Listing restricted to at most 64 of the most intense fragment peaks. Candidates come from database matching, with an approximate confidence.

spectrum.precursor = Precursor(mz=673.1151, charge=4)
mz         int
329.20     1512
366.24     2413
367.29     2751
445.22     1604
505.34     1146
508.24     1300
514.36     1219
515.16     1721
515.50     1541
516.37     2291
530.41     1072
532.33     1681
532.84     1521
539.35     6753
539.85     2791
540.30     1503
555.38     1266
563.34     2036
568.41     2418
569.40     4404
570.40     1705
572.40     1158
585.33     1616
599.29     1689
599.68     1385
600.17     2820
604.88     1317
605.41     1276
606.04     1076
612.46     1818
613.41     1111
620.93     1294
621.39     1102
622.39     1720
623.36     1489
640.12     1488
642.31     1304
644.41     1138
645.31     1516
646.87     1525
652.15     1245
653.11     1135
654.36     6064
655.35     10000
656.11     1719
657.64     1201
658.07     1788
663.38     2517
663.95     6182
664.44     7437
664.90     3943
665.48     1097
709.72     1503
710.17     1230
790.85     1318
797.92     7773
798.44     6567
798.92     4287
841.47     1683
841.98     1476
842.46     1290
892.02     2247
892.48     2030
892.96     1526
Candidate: [iTRAQ8plex]-TESITATSPASMVGGK[iTRAQ8plex]PGSFR, probability 0.90
Formula: C102[13C]14H193N31[15N]2O37S | Backbone bonds with an ion: 5 of 20 | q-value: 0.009 | From protein: Insulin receptor substrate 1 (Irs1, P35569) | Location: 300-320 | Protein's organism: Mus musculus | Observed mass: 2688.431 Da | Order not fixed by the main ion series: T1-S3, I4-A6, P9-K16, P17-R21
Labelled peaks: y5 = 563.34; b3 = 622.39; y13++ = 797.92; y14++ = 841.47; y15++ = 892.02

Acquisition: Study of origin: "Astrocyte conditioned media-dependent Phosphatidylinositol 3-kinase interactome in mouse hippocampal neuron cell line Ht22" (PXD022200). Sample from Mus musculus. The digestion used trypsin. Setup: Orbitrap Fusion, CID. Fragment tolerance: 0.5 m/z.